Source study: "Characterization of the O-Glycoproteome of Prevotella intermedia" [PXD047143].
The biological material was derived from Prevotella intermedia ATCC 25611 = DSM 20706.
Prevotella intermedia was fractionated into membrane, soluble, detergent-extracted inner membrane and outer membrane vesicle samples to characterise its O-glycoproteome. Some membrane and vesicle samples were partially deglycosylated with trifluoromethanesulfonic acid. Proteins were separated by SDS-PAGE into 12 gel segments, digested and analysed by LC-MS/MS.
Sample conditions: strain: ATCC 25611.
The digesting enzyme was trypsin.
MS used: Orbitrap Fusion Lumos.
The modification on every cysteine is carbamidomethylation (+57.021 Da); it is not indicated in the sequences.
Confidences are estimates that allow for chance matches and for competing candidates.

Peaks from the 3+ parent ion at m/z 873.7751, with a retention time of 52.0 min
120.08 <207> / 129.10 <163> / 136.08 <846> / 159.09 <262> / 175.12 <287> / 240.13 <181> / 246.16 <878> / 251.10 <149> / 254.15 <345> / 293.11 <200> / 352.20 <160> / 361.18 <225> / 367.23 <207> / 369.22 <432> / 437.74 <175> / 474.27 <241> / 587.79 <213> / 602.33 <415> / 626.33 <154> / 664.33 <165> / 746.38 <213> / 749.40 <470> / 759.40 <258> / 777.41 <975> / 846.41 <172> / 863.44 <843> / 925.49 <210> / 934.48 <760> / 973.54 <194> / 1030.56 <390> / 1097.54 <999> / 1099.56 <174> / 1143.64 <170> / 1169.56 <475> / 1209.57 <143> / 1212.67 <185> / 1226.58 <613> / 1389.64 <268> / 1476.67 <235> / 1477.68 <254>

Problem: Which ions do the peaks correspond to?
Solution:
- imm. F, 120.08
- imm. Y, 136.08
- y1, 175.12
- y2, 246.16
- internal SY, 251.10
- internal PVG, 254.15
- internal YE, 293.11
- y3, 361.18
- internal IPVG, 367.23
- b8++, 437.74
- y4, 474.27
- y5, 602.33
- b6, 664.33
- y6, 749.40
- b7-H2O, 759.40
- b7, 777.41
- y7-NH3, 846.41
- y7, 863.44
- y8, 934.48
- b9, 973.54
- b10, 1030.56
- y9, 1097.54
- b11, 1143.64
- b12-H2O, 1212.67
- y10, 1226.58
- y11, 1389.64
- y12, 1476.67
- y12 13C, 1477.68

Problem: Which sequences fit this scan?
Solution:
1) KSVDFSIPVGLSYEYANFQLDAR (99%)

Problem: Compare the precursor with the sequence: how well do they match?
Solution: Since the calculated m/z is 873.7745, the error works out to +0.7 ppm.

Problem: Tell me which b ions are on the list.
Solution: b6, b7, b8, b9, b10 and b11.

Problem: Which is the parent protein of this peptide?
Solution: Outer membrane protein beta-barrel domain-containing protein (CTI18_09685, A0A2G8I6R5), residues 149 to 171; number of other genes with the same peptide: 6.

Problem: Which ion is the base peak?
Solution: The signal at m/z 1097.54 corresponds to y9, namely the last 9 residues (YANFQLDAR), charge 1+.